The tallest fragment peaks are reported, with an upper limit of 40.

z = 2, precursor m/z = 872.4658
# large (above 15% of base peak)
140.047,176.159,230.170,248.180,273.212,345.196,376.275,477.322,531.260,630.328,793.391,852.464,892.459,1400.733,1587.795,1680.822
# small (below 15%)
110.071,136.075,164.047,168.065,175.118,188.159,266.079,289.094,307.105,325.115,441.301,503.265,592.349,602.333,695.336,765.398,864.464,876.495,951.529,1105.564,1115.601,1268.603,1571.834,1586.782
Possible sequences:
  (+229.16)-N(+0.98)GEVYVPYDTK(+229.16) (confidence 0.99)
Theoretical neutral mass: 1742.9133 Da
Error: +2.2 ppm
Share of listed intensity explained: 63%
Order taken from the database: G2-E3, P7-Y8
Identified fragments: imm(Y) 136.075, tag ion 230.170, b1 345.196, y1 376.275, y2 477.322, a3 503.265, b3 531.260, y3 592.349, a4 602.333, b4 630.328, a5 765.398, b5 793.391, y5 852.464, a6 864.464, b6 892.459, y6 951.529

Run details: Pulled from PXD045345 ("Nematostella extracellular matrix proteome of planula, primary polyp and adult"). The sample under study is from Nematostella vectensis. The sample: material: decellularized mesoglea (extracellular matrix). Proteins were cut into peptides with trypsin. Instrument = Q Exactive.